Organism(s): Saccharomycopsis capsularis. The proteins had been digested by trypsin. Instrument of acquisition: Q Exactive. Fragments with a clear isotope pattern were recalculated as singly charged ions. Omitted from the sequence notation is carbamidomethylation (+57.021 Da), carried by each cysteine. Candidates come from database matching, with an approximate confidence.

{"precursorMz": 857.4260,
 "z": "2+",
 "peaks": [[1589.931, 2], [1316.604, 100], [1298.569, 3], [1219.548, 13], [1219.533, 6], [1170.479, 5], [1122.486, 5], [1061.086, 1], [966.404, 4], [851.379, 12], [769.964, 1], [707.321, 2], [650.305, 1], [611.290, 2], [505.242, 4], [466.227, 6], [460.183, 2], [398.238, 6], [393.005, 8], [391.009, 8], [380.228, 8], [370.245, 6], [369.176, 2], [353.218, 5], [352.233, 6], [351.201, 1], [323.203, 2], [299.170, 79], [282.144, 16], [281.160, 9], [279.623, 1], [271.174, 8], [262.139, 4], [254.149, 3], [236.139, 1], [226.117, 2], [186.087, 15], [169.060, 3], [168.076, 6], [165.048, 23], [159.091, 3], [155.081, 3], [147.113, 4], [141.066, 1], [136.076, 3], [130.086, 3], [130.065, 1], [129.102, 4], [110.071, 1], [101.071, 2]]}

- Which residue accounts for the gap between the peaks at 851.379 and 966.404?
  Spacing 115.025 -> aspartate (D), residue mass 115.027.

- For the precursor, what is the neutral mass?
  1712.837 Da, from (m/z − 1.00728) × 2.

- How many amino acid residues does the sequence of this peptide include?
  17 residues in total.

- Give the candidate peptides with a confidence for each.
  QGLVPPGVDGQ[Deamidated]TSGWSK
P(correct): 0.90

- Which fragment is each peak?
  147.113,y1+
851.379,y8+
966.404,y9+
1122.486,y11+
1219.548,y12+
1316.604,y13+
186.087,b2+
299.170,b3+
398.238,b4+
129.102,y1-H2O+
130.086,y1-NH3+
1298.569,y13-H2O+
650.305,y13-NH3++
168.076,b2-H2O+
169.060,b2-NH3+
281.160,b3-H2O+
282.144,b3-NH3+
380.228,b4-H2O+
101.071,a1+
271.174,a3+
370.245,a4+
155.081,int PG
254.149,int PGV
351.201,int VPPG
369.176,int PGVD
466.227,int PPGVD
159.091,Imm-W

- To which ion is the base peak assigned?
  Peak m/z 1316.604 -> y13+: the last 13 residues (PPGVDGQTSGWSK), charge 1+.

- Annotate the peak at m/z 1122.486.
  For m/z 1122.486, the assignment is y11+: the last 11 residues (GVDGQTSGWSK), charge 1+.

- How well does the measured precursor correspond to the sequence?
  Taking 857.4258 as the calculated m/z, the error equals +0.3 ppm.

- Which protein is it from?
  Phosphotransferase (DASC09_027840, A0AAV5QLZ2, Saccharomycopsis crataegensis), residues 211 to 227.